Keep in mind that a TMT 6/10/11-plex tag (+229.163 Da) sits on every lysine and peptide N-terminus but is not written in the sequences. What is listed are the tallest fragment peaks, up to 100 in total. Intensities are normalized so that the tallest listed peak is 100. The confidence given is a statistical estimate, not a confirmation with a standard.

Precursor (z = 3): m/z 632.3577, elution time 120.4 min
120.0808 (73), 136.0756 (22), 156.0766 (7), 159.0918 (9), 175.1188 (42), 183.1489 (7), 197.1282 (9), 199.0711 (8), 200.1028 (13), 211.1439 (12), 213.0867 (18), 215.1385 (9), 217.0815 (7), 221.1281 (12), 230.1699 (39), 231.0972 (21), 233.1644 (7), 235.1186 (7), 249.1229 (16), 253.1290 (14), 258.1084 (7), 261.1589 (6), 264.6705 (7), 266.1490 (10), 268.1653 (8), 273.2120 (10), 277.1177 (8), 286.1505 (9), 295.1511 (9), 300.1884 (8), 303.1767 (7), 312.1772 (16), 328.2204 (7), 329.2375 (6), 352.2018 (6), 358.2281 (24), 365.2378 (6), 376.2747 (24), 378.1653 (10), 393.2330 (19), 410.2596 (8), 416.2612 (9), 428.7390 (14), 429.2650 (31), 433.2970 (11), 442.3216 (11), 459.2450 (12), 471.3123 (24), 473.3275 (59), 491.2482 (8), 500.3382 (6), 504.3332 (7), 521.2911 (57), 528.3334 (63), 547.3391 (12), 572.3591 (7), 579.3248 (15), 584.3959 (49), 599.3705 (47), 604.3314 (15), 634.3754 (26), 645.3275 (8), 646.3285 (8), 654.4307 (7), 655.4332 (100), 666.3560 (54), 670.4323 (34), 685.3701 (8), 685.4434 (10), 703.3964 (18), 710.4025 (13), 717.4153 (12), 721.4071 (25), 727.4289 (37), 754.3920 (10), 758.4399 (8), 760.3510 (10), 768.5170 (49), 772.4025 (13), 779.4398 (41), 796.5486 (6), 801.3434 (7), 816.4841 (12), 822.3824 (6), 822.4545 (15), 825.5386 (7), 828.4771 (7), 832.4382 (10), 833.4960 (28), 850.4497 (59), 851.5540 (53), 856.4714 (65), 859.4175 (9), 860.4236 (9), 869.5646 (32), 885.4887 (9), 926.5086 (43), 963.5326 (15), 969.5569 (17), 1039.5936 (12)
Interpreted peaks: y1 175.1188, y2 303.1767, y3 416.2612, y4 579.3248, y5 666.3560, y6 779.4398, y7 926.5086, y8 1039.5936, b1 358.2281, b2 429.2650, b3 528.3334, b4 599.3705, b5 727.4289, b6 856.4714, b7 969.5569, y2-NH3 286.1505, b5-NH3 710.4025, a3 500.3382, a6 828.4771, Imm-F 120.0808, Imm-Y 136.0756, intact tag 230.1699
Sequence: QAVAQELFLSYLQR [0.99]
Modified residues: only the fixed ones
Molecular formula: C84[13C]4H140N21[15N]O24
Intensity explained: 35%
Bonds covered: 13 of 13
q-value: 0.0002
From protein: RE25285p (DS01368.1, Q7KTB0)
Position in protein: 438-451
Protein's organism: Drosophila melanogaster
Residues the ladder does not order: none

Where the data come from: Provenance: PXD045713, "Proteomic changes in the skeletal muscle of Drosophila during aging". The sample comes from Drosophila melanogaster. Thoraces (50 per sample) homogenised in 8 M urea, LysC/trypsin digestion, TMT 10-plex labelling, pooled, basic pH reverse-phase fractionation, acidic pH C18 nanoLC-MS/MS on Orbitrap Fusion, data-dependent HCD. Conditions of this sample: run type: fraction series; strain: w1118; material: thorax (skeletal muscle), male; mixed conditions: age 1 week and 8 weeks; fraction: 9. The sample was digested using trypsin. The fragmentation method was HCD, and the measurements were made on Orbitrap Fusion.